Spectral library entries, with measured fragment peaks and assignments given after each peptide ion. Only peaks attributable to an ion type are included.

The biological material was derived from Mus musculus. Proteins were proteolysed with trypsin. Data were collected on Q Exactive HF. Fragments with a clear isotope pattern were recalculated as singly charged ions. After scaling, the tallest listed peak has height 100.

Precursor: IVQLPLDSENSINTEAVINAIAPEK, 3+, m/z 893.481
m=147.112 i=7.2 (y1)
m=185.164 i=14.0 (a2)
m=186.087 i=2.5 (internal NA)
m=213.160 i=18.0 (b2)
m=214.155 i=2.4 (internal QL-CO)
m=216.097 i=8.1 (internal NT)
m=227.103 i=4.5 (internal PE)
m=228.134 i=9.9 (internal VQ)
m=242.149 i=8.3 (internal QL)
m=258.145 i=6.2 (y2-H2O)
m=276.155 i=5.7 (y2)
m=299.171 i=6.3 (internal INA)
m=302.133 i=4.0 (internal TEA)
m=316.149 i=3.0 (internal LDS)
m=326.169 i=4.7 (internal PLD)
m=341.218 i=100.0 (b3)
m=373.207 i=85.4 (y3)
m=444.245 i=72.7 (y4)
m=454.301 i=32.0 (b4)
m=557.329 i=8.7 (y5)
m=742.405 i=22.3 (y7)
m=855.491 i=17.8 (y8)
m=954.556 i=23.1 (y9)
m=1025.597 i=48.7 (y10)
m=1178.608 i=7.4 (b11-H2O)
m=1196.611 i=4.7 (b11)
m=1255.687 i=8.7 (y12)
m=1369.730 i=21.1 (y13)
Probability: 0.99